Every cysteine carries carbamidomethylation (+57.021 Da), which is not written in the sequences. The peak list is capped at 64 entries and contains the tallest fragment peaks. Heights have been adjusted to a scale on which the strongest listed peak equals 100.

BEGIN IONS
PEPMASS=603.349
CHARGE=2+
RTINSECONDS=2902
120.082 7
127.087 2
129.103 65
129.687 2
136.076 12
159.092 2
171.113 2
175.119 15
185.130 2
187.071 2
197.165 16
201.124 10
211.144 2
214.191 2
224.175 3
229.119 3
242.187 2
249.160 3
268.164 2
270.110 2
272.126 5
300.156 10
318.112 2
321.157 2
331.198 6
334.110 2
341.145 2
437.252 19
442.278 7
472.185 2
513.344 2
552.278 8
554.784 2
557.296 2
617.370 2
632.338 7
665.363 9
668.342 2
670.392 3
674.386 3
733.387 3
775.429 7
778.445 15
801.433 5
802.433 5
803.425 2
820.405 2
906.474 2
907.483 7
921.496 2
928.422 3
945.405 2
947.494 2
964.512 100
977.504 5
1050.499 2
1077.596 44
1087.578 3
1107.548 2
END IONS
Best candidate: KIGELLDVYR (very strong)
Monoisotopic mass: 1204.6816 Da
Matched intensity: 52%
Backbone bonds with an ion: 8 of 9
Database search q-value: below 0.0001
Measured neutral mass: 1204.683 Da
Residues the ladder does not order: V8-Y9
Assignments:
136.08 immonium Y
171.11 internal-IG
175.12 y1
187.07 internal-GE
214.19 a2
224.18 b2-H2O
242.19 b2
321.16 y2-NH3
437.25 y3
552.28 y4
665.36 y5
778.45 y6
907.48 y7
947.49 y8-NH3
964.51 y8
1077.60 y9
Likely co-fragmented peptide: DIAMTGEVTLR, charge 2, m/z 603.32; its peaks: b2 229.12, b3 300.16, y6 674.39, y7 775.43, y8 906.47, y9 977.50

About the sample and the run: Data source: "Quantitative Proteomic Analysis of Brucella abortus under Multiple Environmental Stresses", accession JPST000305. The specimen is from Brucella abortus. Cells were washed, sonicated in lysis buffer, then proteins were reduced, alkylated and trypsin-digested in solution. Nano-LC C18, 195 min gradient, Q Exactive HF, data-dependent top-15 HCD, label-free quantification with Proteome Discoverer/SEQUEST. Recorded for this sample: strain: 104-M; material: cells. Digestion enzyme: trypsin.